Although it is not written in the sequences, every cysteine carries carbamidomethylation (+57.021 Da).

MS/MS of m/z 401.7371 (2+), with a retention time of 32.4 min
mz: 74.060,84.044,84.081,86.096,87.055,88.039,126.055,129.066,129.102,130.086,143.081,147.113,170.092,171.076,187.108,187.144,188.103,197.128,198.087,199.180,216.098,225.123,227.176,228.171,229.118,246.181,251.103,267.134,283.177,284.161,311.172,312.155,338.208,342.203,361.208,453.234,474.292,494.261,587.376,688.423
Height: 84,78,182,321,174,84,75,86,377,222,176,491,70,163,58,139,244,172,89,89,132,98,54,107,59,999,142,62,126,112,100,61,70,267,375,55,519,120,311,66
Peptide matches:
1. NTLIDVK: high
Modifications: none | Molecular formula: C35H63N9O12 | Intensity explained: 75% | Species: Pisum sativum | Observed mass: 801.460 Da
Fragment ions:
* 74.060 = immonium T
* 84.081 = immonium K-17
* 86.096 = immonium L/I
* 87.055 = a1
* 88.039 = immonium D
* 129.102 = y1-18
* 130.086 = y1-17
* 147.113 = y1
* 188.103 = a2
* 198.087 = b2-18
* 199.180 = internal-LI-28
* 216.098 = b2
* 227.176 = internal-LI
* 228.171 = y2-18
* 229.118 = internal-ID
* 246.181 = y2
* 311.172 = b3-18
* 312.155 = b3-17
* 342.203 = internal-LID
* 361.208 = y3
* 474.292 = y4
* 587.376 = y5
* 688.423 = y6

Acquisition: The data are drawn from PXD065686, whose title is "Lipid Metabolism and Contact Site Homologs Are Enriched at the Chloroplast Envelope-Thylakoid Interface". The sample is from Lathyrus oleraceus. The protease here was trypsin. Mass spectrometer used: Orbitrap Eclipse.